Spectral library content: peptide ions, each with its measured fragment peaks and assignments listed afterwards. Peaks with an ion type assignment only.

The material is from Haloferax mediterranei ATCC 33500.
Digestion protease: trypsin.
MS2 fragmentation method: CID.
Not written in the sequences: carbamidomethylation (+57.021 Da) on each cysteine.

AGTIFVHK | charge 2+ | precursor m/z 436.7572
84.080 / 0.16 imm. K-17
86.097 / 1.00 imm. L/I
110.070 / 0.41 imm. H
129.066 / 0.27 b2
147.113 / 0.31 y1
230.109 / 0.17 b3
266.160 / 0.61 y2-18
284.169 / 0.20 y2
372.725 / 0.46 y6(2+)
384.205 / 0.23 internal FVH
392.224 / 0.21 y7-18(2+)
401.233 / 0.22 y7(2+)
427.744 / 0.60 precursor-18(2+)
530.308 / 0.42 y4
Conf.: 98%

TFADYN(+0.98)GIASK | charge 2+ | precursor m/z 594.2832
147.111 / 0.17 y1
216.133 / 0.13 y2-18
221.128 / 1.00 a2
231.112 / 0.09 b2-18
234.139 / 0.07 y2
249.125 / 0.55 b2
305.178 / 0.14 y3
320.158 / 0.07 b3
329.179 / 0.05 internal GIAS
435.187 / 0.06 b4
475.277 / 0.05 y5
753.374 / 0.18 y7
866.367 / 0.04 b8-17
868.398 / 0.27 y8
939.438 / 0.35 y9
Conf.: 95%